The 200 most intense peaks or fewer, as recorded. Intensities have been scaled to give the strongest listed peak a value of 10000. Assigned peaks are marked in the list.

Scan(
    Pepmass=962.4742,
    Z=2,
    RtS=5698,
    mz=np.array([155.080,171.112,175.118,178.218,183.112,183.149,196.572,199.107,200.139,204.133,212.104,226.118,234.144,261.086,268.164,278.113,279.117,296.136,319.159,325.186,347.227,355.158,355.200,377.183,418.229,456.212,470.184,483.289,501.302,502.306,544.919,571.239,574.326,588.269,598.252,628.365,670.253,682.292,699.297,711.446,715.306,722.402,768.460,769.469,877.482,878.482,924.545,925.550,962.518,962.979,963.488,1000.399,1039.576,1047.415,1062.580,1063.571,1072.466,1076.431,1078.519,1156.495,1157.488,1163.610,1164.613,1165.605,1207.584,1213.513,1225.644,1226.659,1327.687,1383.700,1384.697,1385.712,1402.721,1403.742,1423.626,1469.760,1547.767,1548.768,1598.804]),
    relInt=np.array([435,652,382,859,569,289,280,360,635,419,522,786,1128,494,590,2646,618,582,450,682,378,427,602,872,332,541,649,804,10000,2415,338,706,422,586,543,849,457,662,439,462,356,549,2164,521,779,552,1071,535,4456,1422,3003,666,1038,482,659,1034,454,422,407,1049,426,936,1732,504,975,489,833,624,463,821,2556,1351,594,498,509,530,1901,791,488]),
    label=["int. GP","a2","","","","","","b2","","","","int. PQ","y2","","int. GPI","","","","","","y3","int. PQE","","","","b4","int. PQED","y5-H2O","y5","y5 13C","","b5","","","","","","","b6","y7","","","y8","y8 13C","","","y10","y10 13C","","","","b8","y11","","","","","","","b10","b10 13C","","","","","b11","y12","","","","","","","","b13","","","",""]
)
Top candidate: TPQEDQWDGVGPIPGLSK
Conf.: 99%
Also possible: none found
Modified residues: none
Formula: C85H130N22O29
Calculated mass: 1922.9374 Da
Organism: Homo sapiens
Measured neutral mass: 1922.934 Da
Residues the ladder does not order: T1-P2, Q3-E4, G9-V10, P12-I13, P14-G15, S17-K18
Likely also present: GTHMENVYDFYKPNLASEYPIVDGK, charge 3, m/z 963.12; its peaks: 204.133 y2; 296.136 b3; 319.159 y3; 418.229 y4; 628.365 y6; 1047.415 b9; 1402.721 y13

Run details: Species of origin: Homo sapiens. Conditions of this sample: material: retinal pigment epithelium, organelle-enriched fraction; clinical group: early AMD (Minnesota Grading System stage 2). Digest: trypsin. Mass spectrometer: Orbitrap Fusion Lumos.